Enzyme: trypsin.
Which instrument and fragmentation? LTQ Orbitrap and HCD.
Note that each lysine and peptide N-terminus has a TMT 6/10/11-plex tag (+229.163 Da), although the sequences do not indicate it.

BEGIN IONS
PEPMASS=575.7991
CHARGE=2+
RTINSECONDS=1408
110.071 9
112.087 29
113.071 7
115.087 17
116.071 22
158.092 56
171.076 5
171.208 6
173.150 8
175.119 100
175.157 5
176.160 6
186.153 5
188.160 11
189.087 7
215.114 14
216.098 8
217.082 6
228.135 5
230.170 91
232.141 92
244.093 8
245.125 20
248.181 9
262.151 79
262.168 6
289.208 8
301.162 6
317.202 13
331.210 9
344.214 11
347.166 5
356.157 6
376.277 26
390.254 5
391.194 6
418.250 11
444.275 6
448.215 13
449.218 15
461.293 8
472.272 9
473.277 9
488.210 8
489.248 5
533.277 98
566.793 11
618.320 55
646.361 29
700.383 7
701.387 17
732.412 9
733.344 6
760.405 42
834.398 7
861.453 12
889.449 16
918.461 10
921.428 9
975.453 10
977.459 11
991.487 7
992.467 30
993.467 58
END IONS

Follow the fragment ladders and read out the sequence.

Given a precursor m/z of 575.7991 and a charge of 2+, the neutral mass equals 1149.584 Da.

Series: y; read from: C-terminus; start: water plus a proton (19.018):
y1 175.119: +156.101 = R
y2 262.151: +87.032 = S
y3 391.194: +129.043 = E
y5 618.320: +227.126 = possibly A + R, or L/I + N, or Q + V
y6 733.344: +115.024 = D
y7 834.398: +101.054 = T
Between the last y ion and the whole peptide (MH+): 316.19 = S with the terminal +229.16

The b series is read from the N-terminus and starts from a proton (1.007):
b1 317.202: +316.195 = S with the terminal +229.16
b2 418.250: +101.048 = T
b3 533.277: +115.027 = D
b4 646.361: +113.084 = L/I
b5 760.405: +114.044 = N
b6 889.449: +129.044 = E
Last b ion to whole peptide (MH+, less water): 243.13 = possibly R + S

The peptide in the match is STDLNESR, at 1149.583 Da by calculation. The masses do not tell L from I, so that choice is not read from the ladders.

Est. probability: 99%
Ions assigned: 175.119 is y1, 533.277 is b3, 230.170 is cleaved tag, 262.151 is y2, 158.092 is y1-NH3, 618.320 is y5, 760.405 is b5, 112.087 is imm. R-NH3, 646.361 is b4, 245.125 is y2-NH3, 889.449 is b6, 317.202 is b1, 861.453 is a6, 418.250 is b2, 566.793 is precursor-H2O(2+), 732.412 is a5, 216.098 is internal-NE-CO, 289.208 is a1, 244.093 is internal-NE, 488.210 is y4-NH3, 834.398 is y7, 189.087 is internal-TD-CO, 733.344 is y6, 217.082 is internal-TD, 391.194 is y3, 228.135 is internal-LN, 390.254 is a2